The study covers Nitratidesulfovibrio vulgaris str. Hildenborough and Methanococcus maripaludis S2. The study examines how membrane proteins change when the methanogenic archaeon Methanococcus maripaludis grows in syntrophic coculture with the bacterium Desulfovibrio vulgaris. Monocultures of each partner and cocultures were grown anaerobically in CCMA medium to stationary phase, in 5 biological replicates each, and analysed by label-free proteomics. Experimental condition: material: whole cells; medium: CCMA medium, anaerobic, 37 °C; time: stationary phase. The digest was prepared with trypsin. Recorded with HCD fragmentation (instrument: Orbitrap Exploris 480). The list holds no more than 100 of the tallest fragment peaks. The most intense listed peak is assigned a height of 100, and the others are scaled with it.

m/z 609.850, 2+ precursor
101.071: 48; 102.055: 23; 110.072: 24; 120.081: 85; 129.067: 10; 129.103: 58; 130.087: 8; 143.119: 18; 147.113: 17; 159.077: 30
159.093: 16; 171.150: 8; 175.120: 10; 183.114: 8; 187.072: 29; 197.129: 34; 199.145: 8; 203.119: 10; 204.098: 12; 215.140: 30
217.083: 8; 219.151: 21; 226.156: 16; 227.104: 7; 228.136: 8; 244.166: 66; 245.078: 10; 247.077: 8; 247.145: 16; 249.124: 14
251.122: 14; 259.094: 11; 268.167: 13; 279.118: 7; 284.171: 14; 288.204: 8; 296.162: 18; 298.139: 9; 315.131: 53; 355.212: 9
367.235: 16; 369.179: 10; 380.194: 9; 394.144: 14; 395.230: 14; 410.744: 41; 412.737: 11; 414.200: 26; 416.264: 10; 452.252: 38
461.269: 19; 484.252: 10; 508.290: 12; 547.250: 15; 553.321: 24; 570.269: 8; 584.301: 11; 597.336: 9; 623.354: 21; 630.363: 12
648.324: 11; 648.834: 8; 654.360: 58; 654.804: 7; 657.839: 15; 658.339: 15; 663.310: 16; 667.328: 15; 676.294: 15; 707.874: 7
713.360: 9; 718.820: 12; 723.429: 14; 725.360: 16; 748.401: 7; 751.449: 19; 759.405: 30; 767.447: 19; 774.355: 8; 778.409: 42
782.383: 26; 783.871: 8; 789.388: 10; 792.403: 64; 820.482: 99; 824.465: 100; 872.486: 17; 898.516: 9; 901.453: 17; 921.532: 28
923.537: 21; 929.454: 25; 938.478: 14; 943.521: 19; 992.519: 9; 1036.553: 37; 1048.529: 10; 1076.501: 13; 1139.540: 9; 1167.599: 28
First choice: (pyro)-QAIVGLGLEAHK
Conf.: 0.99
Molecular formula: C55H91N15O16; Calculated mass: 1217.6768 Da; Share of listed intensity explained: 26%; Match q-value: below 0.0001; From protein: Pyruvate ferredoxin oxidoreductase, beta subunit (porB, Q72BR4); Taxon: Nitratidesulfovibrio vulgaris; Precursor neutral mass: 1217.685 Da
Peak assignments: y1 +K 147.113, y2 +H 284.171, y3 +A 355.212, y4 +E 484.252, y5 +L 597.336, y6 +G 654.360, y7 +L 767.447, y8 +G 824.465, y8^2 412.737, y9 +V 923.537, b3 +(pyro)-QAI 296.162, b4 +V 395.230, b5 +G 452.252, y1-H2O 129.103, y1-NH3 130.087, a3 268.167, a4 367.235, imm(Q) 101.071, imm(E) 102.055, imm(H) 110.072
Another precursor seems to contribute: EFAIEVNEIR/2 at m/z 610.32, with y1 175.120, y2 288.204, y5 630.363, y6 759.405, y7 872.486, y8 943.521